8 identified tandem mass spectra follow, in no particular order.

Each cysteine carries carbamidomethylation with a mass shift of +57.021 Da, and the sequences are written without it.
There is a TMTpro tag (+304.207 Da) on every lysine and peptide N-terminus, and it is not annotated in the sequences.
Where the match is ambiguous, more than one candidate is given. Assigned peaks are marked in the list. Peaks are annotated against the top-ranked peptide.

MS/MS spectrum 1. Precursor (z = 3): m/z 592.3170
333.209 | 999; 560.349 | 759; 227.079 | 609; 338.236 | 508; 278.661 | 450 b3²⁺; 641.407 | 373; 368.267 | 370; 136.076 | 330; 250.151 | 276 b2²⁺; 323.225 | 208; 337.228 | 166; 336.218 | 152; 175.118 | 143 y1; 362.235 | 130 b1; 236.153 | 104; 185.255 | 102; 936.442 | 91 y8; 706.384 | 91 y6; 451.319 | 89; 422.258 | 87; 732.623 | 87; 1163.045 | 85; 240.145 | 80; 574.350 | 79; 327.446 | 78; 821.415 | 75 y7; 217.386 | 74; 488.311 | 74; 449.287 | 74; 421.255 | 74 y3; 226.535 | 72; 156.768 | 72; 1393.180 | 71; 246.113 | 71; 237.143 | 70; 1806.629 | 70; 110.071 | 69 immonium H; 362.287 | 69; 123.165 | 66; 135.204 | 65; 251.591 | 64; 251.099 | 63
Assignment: GHGLVADDAVDFVR, probability 99%

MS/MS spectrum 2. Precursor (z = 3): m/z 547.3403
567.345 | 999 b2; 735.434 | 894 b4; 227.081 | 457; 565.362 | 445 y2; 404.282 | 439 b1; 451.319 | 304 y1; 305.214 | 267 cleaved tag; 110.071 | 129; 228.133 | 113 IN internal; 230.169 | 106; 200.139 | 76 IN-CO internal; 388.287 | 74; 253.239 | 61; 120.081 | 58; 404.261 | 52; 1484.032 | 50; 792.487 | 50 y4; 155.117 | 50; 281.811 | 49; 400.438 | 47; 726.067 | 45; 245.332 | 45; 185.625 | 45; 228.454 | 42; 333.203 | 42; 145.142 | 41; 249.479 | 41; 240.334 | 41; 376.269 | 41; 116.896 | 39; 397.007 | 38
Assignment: VYPAINLNK, probability 99%

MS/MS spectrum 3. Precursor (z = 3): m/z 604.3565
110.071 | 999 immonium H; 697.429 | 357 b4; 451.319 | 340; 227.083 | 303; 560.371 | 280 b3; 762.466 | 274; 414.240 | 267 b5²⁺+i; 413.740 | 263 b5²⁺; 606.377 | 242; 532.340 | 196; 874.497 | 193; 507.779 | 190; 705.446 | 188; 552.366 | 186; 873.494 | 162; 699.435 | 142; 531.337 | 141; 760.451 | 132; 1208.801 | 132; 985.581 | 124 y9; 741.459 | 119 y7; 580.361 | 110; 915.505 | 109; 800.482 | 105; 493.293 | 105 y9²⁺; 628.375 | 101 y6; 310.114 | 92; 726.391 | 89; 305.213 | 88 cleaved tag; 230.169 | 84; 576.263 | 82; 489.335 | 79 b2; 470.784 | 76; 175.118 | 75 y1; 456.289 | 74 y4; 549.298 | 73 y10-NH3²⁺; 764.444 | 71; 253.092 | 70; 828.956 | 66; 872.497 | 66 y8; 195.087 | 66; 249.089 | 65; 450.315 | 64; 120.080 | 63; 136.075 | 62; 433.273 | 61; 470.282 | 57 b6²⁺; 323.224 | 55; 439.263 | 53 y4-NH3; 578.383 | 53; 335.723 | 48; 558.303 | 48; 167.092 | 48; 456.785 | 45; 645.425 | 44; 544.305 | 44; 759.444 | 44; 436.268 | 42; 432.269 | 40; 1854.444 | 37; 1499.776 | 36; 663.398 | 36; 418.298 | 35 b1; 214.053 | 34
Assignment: IAAHEIMIATPAIR, probability 99%

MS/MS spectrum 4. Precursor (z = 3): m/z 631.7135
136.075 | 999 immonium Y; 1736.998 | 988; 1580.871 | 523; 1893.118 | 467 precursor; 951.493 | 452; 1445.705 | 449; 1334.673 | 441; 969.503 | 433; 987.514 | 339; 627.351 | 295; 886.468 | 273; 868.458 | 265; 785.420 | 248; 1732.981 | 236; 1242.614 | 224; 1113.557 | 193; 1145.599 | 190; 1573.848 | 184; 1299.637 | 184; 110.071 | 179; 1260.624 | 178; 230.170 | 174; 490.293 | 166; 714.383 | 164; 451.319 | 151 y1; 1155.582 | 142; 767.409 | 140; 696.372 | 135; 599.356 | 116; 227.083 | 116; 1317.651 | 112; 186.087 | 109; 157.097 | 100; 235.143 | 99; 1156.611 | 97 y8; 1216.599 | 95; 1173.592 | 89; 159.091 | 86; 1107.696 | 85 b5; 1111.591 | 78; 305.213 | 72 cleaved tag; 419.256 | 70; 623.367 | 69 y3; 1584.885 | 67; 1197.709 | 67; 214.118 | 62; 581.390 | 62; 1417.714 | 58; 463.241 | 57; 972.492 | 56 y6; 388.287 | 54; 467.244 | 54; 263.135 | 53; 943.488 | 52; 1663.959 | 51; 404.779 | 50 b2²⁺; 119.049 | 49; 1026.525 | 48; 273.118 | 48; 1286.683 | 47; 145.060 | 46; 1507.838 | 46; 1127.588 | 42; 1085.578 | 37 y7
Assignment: KALGEYGDK, probability 90%

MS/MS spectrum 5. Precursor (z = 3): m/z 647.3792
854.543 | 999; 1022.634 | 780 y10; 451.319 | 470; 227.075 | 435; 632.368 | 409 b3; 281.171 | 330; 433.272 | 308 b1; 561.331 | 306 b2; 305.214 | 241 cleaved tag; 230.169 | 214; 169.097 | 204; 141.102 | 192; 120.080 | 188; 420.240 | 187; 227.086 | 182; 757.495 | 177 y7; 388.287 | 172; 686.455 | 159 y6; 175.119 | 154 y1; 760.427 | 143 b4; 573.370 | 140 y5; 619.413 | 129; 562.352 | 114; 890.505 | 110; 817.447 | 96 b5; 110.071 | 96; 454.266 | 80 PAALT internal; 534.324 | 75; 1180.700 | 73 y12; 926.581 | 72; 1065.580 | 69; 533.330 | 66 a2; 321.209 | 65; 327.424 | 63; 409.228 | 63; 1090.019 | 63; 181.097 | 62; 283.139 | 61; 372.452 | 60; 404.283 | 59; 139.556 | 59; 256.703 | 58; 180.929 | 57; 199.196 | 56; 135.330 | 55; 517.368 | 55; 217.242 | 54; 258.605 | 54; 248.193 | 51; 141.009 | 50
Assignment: QQAQGTPPAALTAILR, probability 95%

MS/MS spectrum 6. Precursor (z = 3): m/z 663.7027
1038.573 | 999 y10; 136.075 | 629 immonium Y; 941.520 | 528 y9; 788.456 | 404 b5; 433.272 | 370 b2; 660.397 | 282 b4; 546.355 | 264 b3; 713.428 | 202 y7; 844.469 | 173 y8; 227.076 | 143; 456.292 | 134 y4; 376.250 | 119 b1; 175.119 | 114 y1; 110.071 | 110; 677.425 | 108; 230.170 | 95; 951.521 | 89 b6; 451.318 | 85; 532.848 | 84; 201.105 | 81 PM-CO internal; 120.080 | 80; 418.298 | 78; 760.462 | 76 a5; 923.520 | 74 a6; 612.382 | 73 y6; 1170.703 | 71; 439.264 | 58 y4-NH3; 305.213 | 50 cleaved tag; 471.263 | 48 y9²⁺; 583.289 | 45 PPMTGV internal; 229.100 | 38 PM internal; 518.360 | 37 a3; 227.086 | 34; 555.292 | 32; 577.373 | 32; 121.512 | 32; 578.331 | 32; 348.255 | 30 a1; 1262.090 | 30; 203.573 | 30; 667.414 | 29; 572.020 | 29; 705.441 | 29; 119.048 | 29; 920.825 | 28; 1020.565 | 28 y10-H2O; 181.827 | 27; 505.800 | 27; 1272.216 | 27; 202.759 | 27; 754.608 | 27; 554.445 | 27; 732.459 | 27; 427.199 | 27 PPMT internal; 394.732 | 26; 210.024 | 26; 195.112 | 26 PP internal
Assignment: AGLNQYPPMTGVPALR, probability 99%

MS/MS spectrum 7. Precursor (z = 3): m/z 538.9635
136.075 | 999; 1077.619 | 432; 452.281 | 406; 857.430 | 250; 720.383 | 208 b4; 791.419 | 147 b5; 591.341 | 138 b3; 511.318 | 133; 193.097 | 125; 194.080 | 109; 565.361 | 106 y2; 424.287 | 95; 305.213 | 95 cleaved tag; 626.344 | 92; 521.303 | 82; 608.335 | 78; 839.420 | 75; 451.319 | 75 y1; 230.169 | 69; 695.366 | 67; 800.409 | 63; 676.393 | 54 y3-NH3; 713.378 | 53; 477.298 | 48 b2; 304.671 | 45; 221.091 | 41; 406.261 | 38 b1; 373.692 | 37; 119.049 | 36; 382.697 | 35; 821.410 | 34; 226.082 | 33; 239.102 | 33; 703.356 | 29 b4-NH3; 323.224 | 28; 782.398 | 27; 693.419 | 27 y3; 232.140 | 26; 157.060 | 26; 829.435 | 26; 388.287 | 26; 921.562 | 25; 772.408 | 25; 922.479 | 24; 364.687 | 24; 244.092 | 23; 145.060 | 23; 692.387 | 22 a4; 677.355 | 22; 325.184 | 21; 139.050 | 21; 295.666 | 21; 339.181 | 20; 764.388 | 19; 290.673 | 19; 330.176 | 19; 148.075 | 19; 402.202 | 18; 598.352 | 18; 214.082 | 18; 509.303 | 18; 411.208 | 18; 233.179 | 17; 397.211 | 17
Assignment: TANEAMQNK, probability 99%

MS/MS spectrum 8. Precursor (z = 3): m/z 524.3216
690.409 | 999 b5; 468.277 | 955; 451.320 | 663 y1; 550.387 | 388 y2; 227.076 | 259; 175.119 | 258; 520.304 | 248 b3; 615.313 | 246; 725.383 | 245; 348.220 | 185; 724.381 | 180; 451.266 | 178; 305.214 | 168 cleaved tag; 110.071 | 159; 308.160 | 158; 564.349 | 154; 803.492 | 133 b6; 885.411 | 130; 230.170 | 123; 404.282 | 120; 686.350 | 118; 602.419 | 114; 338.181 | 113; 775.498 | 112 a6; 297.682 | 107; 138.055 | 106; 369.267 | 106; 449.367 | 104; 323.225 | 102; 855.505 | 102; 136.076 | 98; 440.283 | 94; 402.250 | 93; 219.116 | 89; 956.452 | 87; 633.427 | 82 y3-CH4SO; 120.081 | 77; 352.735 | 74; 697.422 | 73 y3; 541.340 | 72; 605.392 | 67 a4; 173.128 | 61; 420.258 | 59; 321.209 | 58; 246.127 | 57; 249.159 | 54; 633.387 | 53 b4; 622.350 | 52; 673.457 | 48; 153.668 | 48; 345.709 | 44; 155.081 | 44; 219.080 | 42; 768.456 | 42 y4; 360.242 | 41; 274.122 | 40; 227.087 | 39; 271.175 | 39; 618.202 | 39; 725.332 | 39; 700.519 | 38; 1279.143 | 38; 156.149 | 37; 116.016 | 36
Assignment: GTGLGLAM(+15.99)VK, probability 99%

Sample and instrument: The digestion used trypsin. Data acquired on Orbitrap Exploris 480. Note that fragments of known charge are reported as if singly charged.